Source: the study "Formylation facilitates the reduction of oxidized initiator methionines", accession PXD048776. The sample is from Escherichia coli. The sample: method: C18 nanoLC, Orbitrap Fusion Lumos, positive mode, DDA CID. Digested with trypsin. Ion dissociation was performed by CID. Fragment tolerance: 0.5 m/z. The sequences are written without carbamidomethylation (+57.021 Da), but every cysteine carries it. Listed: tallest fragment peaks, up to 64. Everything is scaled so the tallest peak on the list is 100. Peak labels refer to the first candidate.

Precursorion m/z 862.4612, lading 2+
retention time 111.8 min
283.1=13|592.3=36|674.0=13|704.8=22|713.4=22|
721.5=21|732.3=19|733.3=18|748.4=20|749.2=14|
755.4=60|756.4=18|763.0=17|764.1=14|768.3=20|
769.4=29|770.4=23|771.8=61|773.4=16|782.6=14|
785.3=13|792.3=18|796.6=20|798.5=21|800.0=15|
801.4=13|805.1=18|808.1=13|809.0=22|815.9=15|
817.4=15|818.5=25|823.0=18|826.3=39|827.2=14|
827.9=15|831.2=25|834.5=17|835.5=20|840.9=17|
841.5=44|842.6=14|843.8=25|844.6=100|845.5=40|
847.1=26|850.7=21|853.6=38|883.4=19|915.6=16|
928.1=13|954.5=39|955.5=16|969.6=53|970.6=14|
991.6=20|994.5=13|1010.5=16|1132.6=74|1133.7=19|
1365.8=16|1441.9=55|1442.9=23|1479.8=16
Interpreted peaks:
- 283.1: y2
- 592.3: y5
- 755.4: y6
- 883.4: y7
- 954.5: y8
- 841.5: b8
- 969.6: b9
- 1132.6: b10
- 1441.9: b13
- 853.6: p-H2O++
- 756.4: y6 isotope
- 842.6: b8 isotope
- 955.5: y8 isotope
- 970.6: b9 isotope
- 1133.7: b10 isotope
- 1442.9: b13 isotope
Assignment: AITIEELAQYPLVTY (fairly high, 90%)
Chemical formula: C81H126N16O25
Theoretical neutral mass: 1722.9080 Da
Backbone bonds with an ion: 5 of 14
Protein match: HTH-type transcriptional regulator CysB (cysB, P0A9F5)
Organism: Escherichia coli
Order not shown by the fragments: A1-L7, P11-V13, T14-Y15